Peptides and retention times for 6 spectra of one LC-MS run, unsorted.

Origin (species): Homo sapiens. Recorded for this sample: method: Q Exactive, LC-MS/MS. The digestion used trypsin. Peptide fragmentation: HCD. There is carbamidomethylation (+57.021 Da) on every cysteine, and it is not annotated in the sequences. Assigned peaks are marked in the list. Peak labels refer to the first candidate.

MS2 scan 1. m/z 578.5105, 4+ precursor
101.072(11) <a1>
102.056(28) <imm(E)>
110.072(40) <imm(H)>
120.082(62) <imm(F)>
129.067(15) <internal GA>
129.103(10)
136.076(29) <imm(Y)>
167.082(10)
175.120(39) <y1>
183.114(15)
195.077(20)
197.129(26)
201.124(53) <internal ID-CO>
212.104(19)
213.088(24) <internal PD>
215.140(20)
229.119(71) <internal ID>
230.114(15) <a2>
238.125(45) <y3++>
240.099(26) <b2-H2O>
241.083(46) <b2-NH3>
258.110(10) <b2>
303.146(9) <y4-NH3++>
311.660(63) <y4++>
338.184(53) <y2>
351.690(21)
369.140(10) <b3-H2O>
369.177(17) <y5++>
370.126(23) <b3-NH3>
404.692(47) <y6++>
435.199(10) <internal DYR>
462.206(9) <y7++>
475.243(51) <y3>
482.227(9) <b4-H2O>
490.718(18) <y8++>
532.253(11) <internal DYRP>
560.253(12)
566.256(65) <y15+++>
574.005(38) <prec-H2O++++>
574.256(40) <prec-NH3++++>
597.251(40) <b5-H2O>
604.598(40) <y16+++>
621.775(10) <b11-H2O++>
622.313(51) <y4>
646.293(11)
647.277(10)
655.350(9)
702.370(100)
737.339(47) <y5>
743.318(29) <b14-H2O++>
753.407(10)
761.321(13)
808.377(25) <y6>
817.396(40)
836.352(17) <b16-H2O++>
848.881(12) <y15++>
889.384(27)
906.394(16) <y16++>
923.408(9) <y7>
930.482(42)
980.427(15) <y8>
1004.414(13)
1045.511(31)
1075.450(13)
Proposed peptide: QEEIDYRPDGGAGDADFHYR
Chance of being right: 0.99
Elution time: 86.4 minutes

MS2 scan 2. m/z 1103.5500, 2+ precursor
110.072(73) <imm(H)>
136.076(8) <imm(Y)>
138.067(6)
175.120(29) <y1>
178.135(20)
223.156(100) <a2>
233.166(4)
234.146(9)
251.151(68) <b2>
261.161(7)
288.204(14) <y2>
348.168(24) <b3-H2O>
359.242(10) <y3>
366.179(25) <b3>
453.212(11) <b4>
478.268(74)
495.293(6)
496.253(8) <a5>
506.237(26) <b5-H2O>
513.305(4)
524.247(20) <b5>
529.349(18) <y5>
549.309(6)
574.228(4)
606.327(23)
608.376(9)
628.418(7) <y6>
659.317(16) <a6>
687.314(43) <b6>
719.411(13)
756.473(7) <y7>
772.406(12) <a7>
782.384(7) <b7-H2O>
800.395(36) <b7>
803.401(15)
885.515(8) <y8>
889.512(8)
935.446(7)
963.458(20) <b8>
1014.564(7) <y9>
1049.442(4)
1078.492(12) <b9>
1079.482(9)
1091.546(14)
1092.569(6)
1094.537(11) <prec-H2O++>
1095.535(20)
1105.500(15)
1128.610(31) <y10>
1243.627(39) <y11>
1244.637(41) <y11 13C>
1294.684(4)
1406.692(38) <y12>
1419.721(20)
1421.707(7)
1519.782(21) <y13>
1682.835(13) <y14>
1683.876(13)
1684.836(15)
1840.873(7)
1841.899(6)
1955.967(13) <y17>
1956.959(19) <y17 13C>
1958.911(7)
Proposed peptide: HIDSAYLYN(deam)NEEQVGLAIR
Chance of being right: 0.99
Elution time: 123.7 minutes

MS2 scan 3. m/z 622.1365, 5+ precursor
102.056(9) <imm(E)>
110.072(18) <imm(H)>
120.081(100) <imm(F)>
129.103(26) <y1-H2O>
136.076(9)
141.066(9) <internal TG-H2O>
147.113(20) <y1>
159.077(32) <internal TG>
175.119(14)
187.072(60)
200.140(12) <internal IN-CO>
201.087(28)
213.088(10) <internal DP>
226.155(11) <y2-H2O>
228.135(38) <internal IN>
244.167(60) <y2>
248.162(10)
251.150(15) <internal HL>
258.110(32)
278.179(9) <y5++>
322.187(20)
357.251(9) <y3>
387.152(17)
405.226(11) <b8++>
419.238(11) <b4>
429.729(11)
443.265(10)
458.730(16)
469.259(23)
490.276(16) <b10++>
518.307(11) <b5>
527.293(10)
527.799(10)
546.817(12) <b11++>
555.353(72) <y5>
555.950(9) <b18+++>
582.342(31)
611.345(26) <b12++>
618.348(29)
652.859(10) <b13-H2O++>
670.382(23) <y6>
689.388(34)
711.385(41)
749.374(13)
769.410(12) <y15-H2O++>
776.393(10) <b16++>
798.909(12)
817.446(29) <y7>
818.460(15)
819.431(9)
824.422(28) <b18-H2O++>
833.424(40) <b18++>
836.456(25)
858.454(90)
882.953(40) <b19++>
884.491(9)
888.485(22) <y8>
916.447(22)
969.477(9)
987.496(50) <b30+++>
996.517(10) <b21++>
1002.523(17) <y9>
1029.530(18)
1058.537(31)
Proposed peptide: APHLVGPHLGLETGN(deam)GGGVINLNAFDPTLPK
Chance of being right: 0.99
Elution time: 192.7 minutes

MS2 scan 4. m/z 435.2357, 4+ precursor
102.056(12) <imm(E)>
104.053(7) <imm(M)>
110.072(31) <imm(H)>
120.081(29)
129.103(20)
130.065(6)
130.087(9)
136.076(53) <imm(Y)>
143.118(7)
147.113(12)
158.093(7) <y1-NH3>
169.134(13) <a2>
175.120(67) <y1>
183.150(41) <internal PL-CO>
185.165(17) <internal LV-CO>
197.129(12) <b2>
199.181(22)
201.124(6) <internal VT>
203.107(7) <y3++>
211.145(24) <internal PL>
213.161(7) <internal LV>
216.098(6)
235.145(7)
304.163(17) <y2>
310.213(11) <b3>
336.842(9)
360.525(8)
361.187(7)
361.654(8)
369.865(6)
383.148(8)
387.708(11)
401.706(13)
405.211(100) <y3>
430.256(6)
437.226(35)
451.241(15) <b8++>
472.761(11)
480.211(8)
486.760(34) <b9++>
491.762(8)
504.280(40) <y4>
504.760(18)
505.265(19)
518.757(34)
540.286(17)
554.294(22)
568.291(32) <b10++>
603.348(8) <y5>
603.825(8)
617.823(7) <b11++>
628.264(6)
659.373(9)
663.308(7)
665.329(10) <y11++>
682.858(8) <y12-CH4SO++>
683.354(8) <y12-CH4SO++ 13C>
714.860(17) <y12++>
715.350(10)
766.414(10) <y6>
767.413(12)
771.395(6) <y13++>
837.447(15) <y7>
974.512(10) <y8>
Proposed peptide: VPLVAM(ox)HHAYVVTER
Chance of being right: 0.99
Elution time: 68.7 minutes

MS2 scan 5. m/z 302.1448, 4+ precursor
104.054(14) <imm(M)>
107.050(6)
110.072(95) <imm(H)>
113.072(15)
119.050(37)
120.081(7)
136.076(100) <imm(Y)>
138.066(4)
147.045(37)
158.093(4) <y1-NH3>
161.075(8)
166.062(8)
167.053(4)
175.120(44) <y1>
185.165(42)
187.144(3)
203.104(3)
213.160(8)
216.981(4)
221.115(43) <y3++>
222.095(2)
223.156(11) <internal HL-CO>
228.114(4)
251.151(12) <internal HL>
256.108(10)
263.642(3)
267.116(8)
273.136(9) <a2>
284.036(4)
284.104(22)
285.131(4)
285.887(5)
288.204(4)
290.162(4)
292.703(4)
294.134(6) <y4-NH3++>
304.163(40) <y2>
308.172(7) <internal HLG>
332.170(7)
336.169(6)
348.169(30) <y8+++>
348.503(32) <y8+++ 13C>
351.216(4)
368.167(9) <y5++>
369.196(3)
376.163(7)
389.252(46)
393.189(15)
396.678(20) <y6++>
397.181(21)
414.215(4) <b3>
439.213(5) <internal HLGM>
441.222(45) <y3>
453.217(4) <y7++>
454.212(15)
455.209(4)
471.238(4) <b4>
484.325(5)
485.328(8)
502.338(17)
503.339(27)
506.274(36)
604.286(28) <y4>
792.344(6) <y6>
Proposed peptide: YHLGMYHER
Chance of being right: 0.99
Elution time: 48.4 minutes

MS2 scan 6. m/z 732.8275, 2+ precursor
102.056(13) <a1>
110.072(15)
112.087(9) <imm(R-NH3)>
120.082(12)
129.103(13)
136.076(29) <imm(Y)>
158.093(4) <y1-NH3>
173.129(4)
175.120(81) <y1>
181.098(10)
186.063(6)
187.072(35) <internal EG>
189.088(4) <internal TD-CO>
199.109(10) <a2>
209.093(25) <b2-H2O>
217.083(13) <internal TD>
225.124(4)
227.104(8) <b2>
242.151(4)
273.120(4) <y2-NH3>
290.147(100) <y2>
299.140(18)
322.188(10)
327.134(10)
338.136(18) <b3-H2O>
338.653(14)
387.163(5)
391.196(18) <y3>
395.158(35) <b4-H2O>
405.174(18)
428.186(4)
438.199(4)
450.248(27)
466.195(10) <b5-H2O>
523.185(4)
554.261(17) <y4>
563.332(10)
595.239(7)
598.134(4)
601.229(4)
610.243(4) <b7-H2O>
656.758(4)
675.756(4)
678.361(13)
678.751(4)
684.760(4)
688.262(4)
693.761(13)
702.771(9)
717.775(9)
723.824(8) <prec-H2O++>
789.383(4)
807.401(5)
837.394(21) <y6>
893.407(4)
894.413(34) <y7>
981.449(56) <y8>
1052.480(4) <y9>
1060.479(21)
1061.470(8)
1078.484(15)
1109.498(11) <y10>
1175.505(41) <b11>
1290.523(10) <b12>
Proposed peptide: EPEGASGPWYTDR
Chance of being right: 0.99
Elution time: 76.9 minutes